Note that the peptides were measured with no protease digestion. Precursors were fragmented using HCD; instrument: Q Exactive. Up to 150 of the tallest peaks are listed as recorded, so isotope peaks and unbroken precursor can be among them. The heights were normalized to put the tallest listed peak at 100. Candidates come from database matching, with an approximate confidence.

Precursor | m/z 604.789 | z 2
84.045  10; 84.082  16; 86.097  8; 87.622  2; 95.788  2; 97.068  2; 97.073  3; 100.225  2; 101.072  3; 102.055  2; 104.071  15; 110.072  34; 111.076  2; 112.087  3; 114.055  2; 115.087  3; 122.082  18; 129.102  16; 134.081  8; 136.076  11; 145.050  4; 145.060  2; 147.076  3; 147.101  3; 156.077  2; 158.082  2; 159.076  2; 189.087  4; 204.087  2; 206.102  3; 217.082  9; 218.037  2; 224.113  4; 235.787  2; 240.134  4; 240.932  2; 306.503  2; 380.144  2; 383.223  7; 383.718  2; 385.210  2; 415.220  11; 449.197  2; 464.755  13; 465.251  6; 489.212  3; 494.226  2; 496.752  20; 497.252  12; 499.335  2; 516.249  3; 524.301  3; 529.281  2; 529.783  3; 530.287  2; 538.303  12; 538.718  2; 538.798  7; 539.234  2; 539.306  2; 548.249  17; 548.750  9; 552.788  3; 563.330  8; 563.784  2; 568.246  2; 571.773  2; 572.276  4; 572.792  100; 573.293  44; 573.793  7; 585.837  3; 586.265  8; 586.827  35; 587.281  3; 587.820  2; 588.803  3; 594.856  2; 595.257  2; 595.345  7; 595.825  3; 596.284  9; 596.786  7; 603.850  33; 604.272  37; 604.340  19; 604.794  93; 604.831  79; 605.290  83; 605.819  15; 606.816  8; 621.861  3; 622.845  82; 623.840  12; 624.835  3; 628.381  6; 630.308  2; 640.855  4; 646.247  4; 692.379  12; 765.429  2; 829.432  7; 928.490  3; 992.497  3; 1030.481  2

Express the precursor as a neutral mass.
1207.563 Da, from (m/z − 1.00728) × 2.

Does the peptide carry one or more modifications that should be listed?
Yes. Modification list: oxidation on M8.

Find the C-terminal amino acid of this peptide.
Leucine or isoleucine, written L/I.

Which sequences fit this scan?
SEYHEKRM[+15.9949]L
Chance of being right: 0.99

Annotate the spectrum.
mz,ion
563.330,y4
692.379,y5
829.432,y6
415.220,y6++
992.497,y7
496.752,y7++
217.082,b2
380.144,b3
646.247,b5
499.335,y4-CH4SO
628.381,y5-CH4SO
383.223,y6-CH4SO++
464.755,y7-CH4SO++
189.087,a2
572.792,precursor-CH4SO++
604.794,precursor++
84.045,imm(E-H2O)
84.082,imm(K-NH3)
86.097,imm(L/I)
102.055,imm(E)
110.072,imm(H)
112.087,imm(R-NH3)
136.076,imm(Y)
111.076,imm(H) isotope
497.252,y7++ isotope
573.293,precursor-CH4SO++ isotope
573.793,precursor-CH4SO++ 2nd isotope
605.290,precursor++ isotope

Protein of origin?
Haloacid dehalogenase-like hydrolase domain-containing 5 (HDHD5, Q9BXW7), residues 127 to 135.

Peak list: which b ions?
b2, b3 and b5.

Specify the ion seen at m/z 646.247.
m/z 646.247 is identified as b5, representing the first 5 residues (SEYHE), charge 1+.